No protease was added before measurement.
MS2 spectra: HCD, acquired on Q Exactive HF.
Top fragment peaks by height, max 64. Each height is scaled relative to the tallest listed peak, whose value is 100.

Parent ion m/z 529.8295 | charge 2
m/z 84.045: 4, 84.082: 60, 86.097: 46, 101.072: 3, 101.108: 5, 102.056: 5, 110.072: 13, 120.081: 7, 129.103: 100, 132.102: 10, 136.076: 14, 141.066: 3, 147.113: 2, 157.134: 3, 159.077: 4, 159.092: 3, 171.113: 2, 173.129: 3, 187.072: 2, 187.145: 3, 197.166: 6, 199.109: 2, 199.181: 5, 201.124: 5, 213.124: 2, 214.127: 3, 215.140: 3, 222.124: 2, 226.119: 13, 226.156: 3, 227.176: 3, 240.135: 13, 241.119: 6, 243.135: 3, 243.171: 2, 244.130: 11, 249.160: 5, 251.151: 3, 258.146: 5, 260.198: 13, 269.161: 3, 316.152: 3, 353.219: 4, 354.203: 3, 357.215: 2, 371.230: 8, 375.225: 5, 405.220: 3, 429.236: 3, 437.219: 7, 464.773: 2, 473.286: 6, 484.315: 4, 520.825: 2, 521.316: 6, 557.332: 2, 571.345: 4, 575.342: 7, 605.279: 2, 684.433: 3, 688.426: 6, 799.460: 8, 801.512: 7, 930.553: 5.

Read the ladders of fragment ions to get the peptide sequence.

At charge 2+, a precursor m/z of 529.8295 gives a neutral mass of 1057.644 Da.

Starting from water plus a proton (19.018), the y series reads from the C-terminus:
y1 132.102: +113.084 = L/I
y2 260.198: +128.096 = K
y3 375.225: +115.027 = D
y5 575.342: +200.117 = a gap, perhaps L/I + S, or T + V
y6 688.426: +113.084 = L/I
y7 801.512: +113.086 = L/I
y8 930.553: +129.041 = E
Spacing between the final y ion and MH+: 128.10 = K

From a start of one proton (1.007), the b ions read from the N-terminal end:
b2 258.146: +257.139 = a gap, perhaps E + K, or R + T
b3 371.230: +113.084 = L/I
b4 484.315: +113.085 = L/I
b5 571.345: +87.030 = S
b6 684.433: +113.088 = L/I
b7 799.460: +115.027 = D
From the last b ion to the whole peptide (MH+, less water): 241.18 = a gap, perhaps K + L/I

The matched peptide reads KEILSLDKL and has a calculated mass of 1057.638 Da. The ladders do not distinguish L from I.

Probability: 99%
Annotated peaks: 132.102 = y1 | 260.198 = y2 | 375.225 = y3 | 575.342 = y5 | 688.426 = y6 | 801.512 = y7 | 930.553 = y8 | 258.146 = b2 | 371.230 = b3 | 484.315 = b4 | 571.345 = b5 | 684.433 = b6 | 799.460 = b7 | 243.171 = y2-17 | 357.215 = y3-18 | 557.332 = y5-18 | 240.135 = b2-18 | 241.119 = b2-17 | 353.219 = b3-18 | 354.203 = b3-17 | 101.108 = a1 | 520.825 = precursor-18^2 | 521.316 = precursor-17^2 | 316.152 = SLD internal | 429.236 = LSLD internal | 84.045 = imm. E-18 | 84.082 = imm. K-17 | 86.097 = imm. L/I | 102.056 = imm. E